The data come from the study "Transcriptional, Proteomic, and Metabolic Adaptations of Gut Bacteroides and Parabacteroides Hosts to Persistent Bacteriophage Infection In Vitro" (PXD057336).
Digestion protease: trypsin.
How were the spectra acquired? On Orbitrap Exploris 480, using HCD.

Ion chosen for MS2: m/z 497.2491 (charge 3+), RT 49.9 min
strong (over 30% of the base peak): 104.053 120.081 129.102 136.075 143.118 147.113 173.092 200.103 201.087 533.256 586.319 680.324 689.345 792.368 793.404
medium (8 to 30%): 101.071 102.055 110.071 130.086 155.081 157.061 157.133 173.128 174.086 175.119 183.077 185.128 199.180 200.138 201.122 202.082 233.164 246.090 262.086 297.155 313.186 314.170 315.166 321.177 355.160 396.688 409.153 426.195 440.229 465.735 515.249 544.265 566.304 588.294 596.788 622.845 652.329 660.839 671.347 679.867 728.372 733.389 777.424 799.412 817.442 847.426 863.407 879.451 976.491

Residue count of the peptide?
A total of 13 residues.

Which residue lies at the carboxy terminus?
Lysine (K).

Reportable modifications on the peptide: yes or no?
Yes, the peptide is modified: oxidation on M12.

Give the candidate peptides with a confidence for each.
NSIAQIAPHYTM(+15.99)K
Reliability: 0.90
Alternative assignments: none found

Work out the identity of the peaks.
101.07 -> immonium Q; 104.05 -> immonium M; 110.07 -> immonium H; 129.10 -> y1-H2O+; 130.09 -> y1-NH3+; 136.08 -> immonium Y; 147.11 -> y1+; 174.09 -> a2+; 202.08 -> b2+; 297.16 -> b3-H2O+; 313.19 -> int IAQ; 315.17 -> b3+; 396.69 -> y6++; 544.27 -> y9-NH3++; 588.29 -> y10++; 728.37 -> y6-CH4SO+; 777.42 -> b8-H2O+; 792.37 -> y6+; 799.41 -> y7-CH4SO+; 863.41 -> y7+; 976.49 -> y8+

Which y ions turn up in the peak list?
y1, y6, y7, y8 and y10.